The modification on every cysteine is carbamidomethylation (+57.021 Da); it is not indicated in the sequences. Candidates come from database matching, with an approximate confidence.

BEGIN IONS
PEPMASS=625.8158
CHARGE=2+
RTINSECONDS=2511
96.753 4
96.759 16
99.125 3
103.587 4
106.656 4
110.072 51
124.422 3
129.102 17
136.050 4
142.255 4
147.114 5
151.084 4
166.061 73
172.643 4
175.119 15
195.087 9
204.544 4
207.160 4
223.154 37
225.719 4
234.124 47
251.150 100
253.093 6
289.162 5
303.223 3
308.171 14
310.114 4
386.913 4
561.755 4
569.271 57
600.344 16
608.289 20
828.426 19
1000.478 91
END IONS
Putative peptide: IHGDNNPTINR (99%)
Formula: C51H83N19O18
Monoisotopic mass: 1249.6163 Da
Mass error: +0.6 ppm
Cleavages seen: 7 of 10
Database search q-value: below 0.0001
Protein: Ras-related protein Rab-43 (TRIADDRAFT_24368, B3RUU3)
Residues whose order the peaks leave open: P7-I9
Labelled peaks: 110.072 H immonium | 175.119 y1 | 195.087 int HG | 223.154 a2 | 251.150 b2 | 289.162 y2 | 308.171 b3 | 310.114 int HGD | 569.271 y10²⁺ | 600.344 y5 | 828.426 y7 | 1000.478 y9

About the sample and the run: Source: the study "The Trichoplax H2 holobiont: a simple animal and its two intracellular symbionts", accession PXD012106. Sample species: Trichoplax sp. H2. Sample details: material: whole animals. Digested with trypsin. The mass spectrometer used was Q Exactive, with HCD as the fragmentation method.